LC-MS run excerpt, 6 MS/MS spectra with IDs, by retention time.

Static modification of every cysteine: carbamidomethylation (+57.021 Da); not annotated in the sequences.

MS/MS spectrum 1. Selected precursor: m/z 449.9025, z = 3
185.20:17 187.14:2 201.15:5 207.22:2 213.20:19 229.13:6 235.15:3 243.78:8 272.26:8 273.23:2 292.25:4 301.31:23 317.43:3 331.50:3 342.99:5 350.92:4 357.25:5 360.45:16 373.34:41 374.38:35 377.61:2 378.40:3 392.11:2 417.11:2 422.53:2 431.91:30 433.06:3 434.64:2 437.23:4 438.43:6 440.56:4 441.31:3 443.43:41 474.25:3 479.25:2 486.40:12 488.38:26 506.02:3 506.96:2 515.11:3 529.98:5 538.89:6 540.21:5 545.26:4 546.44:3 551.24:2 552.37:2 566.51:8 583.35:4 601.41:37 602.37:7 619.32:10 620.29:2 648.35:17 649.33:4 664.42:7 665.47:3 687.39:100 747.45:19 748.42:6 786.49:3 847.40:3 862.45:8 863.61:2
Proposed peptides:
1. KPSDYGVDITPR (confidence 90%)
Mods: none; Formula: C59H94N16O20
Ion assignments:
mz,ion
272.26,y(2)
373.34,y(3)
486.40,y(4)
601.41,y(5)
301.31,y(5)++
350.92,y(6)++
648.35,b(6)
747.45,b(7)
862.45,b(8)
431.91,b(8)++
488.38,b(9)++
538.89,b(10)++
583.35,y(5)-H2O
602.37,y(5) iso1
649.33,b(6) iso1
748.42,b(7) iso1
863.61,b(8) iso1

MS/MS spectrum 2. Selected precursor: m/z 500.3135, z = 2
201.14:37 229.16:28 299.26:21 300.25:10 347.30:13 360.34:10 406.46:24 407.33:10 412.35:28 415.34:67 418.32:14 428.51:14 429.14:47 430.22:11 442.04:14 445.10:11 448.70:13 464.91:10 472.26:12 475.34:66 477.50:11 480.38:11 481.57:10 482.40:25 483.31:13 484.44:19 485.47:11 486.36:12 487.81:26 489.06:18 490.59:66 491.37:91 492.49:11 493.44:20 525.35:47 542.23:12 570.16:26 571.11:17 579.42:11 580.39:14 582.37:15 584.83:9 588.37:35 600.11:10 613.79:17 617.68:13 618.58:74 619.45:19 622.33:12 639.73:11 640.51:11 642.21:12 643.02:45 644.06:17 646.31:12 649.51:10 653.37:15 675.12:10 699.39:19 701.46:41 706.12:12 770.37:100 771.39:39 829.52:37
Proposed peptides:
1. AVQLIGASLK (confidence 99%)
Mods: none; Formula: C45H82N12O13
Ion assignments:
mz,ion
347.30,y(3)
418.32,y(4)
475.34,y(5)
588.37,y(6)
701.46,y(7)
829.52,y(8)
415.34,y(8)++
464.91,y(9)++
299.26,b(3)
412.35,b(4)
525.35,b(5)
582.37,b(6)
653.37,b(7)
491.37,precursor-H2O++

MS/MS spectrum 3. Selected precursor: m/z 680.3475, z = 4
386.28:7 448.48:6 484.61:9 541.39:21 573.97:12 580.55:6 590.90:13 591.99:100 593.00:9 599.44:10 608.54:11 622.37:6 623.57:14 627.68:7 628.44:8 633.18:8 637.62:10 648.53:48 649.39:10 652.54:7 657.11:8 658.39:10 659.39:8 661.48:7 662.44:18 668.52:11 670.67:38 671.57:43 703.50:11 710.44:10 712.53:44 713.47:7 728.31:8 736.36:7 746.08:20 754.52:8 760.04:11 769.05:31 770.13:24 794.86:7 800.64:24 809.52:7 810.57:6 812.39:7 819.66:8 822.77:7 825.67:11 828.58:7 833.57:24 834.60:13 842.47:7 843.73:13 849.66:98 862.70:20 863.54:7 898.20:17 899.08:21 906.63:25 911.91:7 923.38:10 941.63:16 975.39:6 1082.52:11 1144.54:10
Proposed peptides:
1. ATFYGHFVAGEDQITIRPVVNNNR (confidence 99%)
Mods: none; Formula: C121H184N36O36
Ion assignments:
mz,ion
812.39,y(7)
541.39,y(9)++
591.99,y(10)++
800.64,y(21)+++
849.66,y(22)+++
923.38,b(8)
590.90,b(11)++
648.53,b(12)++
769.05,b(14)++
819.66,b(15)++
386.28,y(3)-NH3
760.04,b(14)-H2O++
703.50,b(13)-H2O++ or y(12)-H2O++
712.53,y(12)++ or b(13)++

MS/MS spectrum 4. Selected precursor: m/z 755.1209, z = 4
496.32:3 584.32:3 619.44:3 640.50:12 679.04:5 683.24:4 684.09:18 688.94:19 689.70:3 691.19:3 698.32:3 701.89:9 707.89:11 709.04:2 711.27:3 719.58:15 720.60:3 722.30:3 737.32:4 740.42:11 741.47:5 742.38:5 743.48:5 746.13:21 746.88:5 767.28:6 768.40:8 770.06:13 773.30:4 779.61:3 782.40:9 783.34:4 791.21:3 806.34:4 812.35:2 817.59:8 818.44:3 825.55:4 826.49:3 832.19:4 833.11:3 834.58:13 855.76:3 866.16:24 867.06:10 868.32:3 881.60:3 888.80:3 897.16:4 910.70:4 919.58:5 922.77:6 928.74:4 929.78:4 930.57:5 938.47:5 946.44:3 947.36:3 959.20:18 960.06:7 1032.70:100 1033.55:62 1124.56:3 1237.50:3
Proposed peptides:
1. YASDFVVDPWGLETASPNDVHLQSNKK (confidence 90%)
Mods: none; Formula: C135H201N35O44
Ion assignments:
mz,ion
640.50,y(11)++
684.09,y(12)++
719.58,y(13)++
770.06,y(14)++
834.58,y(15)++
919.58,y(17)++
707.89,y(19)+++
746.13,y(20)+++
584.32,b(5)
683.24,b(6)
782.40,b(7)
1237.50,b(11)
740.42,b(13)++
1032.70,b(19)++
701.89,y(19)-H2O+++
783.34,b(7) iso1

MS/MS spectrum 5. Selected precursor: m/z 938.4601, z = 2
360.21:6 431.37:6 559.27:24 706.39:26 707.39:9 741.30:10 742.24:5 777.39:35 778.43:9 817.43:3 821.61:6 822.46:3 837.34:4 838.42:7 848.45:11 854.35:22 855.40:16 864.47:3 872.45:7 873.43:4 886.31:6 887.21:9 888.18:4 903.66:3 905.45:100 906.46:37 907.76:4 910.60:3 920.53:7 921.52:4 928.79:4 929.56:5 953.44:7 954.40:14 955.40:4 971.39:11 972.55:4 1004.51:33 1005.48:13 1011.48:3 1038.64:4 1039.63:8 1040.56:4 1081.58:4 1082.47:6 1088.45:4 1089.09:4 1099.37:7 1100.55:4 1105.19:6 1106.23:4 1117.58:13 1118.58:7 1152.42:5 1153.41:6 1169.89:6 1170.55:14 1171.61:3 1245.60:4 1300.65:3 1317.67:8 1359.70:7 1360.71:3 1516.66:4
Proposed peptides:
1. ENCLNQLVGAAFGAAGQR (confidence 99%)
Mods: only the fixed ones; Formula: C78H126N26O26S
Ion assignments:
mz,ion
360.21,y(3)
431.37,y(4)
559.27,y(6)
706.39,y(7)
777.39,y(8)
848.45,y(9)
905.45,y(10)
1004.51,y(11)
1117.58,y(12)
1245.60,y(13)
1359.70,y(14)
872.45,b(7)
971.39,b(8)
1099.37,b(10)
1170.55,b(11)
1317.67,b(12)
1516.66,b(15)
741.30,b(6)-H2O
854.35,b(7)-H2O
953.44,b(8)-H2O
954.40,b(8)-NH3
1011.48,b(9)-NH3
1081.58,b(10)-H2O
1082.47,b(10)-NH3
1300.65,b(12)-NH3
929.56,precursor-H2O++
707.39,y(7) iso1
778.43,y(8) iso1
873.43,b(7) iso1
906.46,y(10) iso1
955.40,b(8)-NH3 iso1
972.55,b(8) iso1
1005.48,y(11) iso1
1118.58,y(12) iso1
1171.61,b(11) iso1
1360.71,y(14) iso1

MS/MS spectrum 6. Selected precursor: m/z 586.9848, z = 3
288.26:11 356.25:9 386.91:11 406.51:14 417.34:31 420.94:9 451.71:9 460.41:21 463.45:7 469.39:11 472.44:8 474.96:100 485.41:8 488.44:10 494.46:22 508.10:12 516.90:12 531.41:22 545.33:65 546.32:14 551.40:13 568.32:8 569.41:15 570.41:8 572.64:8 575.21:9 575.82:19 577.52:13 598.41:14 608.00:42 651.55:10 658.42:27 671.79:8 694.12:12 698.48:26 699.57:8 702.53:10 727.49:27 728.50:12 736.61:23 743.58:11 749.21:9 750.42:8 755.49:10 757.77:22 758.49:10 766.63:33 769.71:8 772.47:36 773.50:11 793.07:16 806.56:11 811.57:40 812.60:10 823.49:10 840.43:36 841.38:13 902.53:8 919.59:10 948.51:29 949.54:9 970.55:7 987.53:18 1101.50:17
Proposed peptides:
1. NLQLEELFNLQELR (confidence 99%)
Mods: none; Formula: C78H127N21O25
Ion assignments:
mz,ion
288.26,y(2)
417.34,y(3)
545.33,y(4)
658.42,y(5)
772.47,y(6)
386.91,y(6)++
919.59,y(7)
460.41,y(7)++
516.90,y(8)++
702.53,y(11)++
766.63,y(12)++
356.25,b(3)
469.39,b(4)
598.41,b(5)
727.49,b(6)
840.43,b(7)
420.94,b(7)++
987.53,b(8)
494.46,b(8)++
1101.50,b(9)
551.40,b(9)++
608.00,b(10)++
671.79,b(11)++
736.61,b(12)++
793.07,b(13)++
970.55,b(8)-NH3
485.41,b(8)-H2O++
546.32,y(4) iso1
728.50,b(6) iso1
773.50,y(6) iso1
841.38,b(7) iso1

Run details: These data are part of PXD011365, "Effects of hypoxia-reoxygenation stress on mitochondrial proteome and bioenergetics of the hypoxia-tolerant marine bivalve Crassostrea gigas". Sample source (organism): Magallana gigas. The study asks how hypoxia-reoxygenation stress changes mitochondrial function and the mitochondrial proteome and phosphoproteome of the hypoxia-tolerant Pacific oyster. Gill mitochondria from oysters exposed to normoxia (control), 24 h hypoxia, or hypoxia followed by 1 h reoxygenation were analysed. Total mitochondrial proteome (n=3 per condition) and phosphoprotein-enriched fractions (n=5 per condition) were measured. Experimental condition: material: gill mitochondria; extract: phosphoprotein-enriched mitochondrial proteins. Protease used: trypsin. Fragmentation mode: CID. Fragment m/z values are accurate only to about 0.5.